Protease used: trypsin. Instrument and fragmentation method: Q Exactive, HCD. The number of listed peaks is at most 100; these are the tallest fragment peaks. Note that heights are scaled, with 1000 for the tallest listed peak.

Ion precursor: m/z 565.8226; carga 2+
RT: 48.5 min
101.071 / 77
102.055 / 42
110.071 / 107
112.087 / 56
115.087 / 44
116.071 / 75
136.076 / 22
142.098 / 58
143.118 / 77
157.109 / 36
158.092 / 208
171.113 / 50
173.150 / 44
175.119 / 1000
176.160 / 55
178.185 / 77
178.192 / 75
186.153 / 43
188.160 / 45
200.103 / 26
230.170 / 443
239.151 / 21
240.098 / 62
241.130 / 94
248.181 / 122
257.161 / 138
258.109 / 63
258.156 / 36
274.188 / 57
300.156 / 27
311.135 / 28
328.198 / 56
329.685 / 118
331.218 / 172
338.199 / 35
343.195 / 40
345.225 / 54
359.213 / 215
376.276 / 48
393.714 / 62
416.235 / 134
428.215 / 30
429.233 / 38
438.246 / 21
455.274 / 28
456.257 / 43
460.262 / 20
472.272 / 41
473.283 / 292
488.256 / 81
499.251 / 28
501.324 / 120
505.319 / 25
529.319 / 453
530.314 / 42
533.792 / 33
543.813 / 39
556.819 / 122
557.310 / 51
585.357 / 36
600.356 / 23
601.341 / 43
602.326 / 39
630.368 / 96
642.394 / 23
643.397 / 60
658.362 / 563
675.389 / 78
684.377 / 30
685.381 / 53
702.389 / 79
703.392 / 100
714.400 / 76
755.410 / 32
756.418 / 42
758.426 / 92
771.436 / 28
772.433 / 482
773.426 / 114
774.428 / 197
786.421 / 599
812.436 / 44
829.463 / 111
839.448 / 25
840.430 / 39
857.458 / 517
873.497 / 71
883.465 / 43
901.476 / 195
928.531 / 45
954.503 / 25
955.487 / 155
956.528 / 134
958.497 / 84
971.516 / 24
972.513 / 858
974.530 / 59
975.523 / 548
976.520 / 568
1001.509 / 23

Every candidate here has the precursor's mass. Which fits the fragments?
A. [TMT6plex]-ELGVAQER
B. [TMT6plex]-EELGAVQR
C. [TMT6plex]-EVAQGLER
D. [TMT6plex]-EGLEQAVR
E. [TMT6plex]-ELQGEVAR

D, peptide [TMT6plex]-EGLEQAVR. The matched b and y ions number 6 for A, 10 for B, 7 for C, 13 for D and 7 for E.

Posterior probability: 99%
Fragment ions:
| m/z | ion |
|---|---|
| 175.119 | y1 |
| 786.421 | b5 |
| 658.362 | b4 |
| 857.458 | b6 |
| 772.433 | y7 |
| 529.319 | b3 |
| 230.170 | intact tag |
| 473.283 | y4 |
| 359.213 | b1 |
| 158.092 | y1-NH3 |
| 331.218 | a1 |
| 257.161 | y2-NH3 |
| 416.235 | b2 |
| 956.528 | b7 |
| 556.819 | prec-H2O++ |
| 501.324 | a3 |
| 829.463 | a6 |
| 630.368 | a4 |
| 758.426 | a5 |
| 143.118 | internal GL-CO |
| 101.071 | imm(Q) |
| 258.109 | internal EQ |
| 240.098 | internal EQ-H2O |
| 274.188 | y2 |
| 112.087 | imm(R-NH3) |
| 328.198 | y3-NH3 |
| 345.225 | y3 |
| 557.310 | prec-NH3++ |
| 171.113 | internal GL |
| 928.531 | a7 |
| 456.257 | y4-NH3 |
| 102.055 | imm(E) |
| 602.326 | y5 |
| 840.430 | b6-NH3 |
| 157.109 | y1-H2O |
| 755.410 | y7-NH3 |
| 428.215 | internal GLEQ |
| 455.274 | y4-H2O |
| 300.156 | internal GLE |
| 200.103 | internal QA |
| 839.448 | b6-H2O |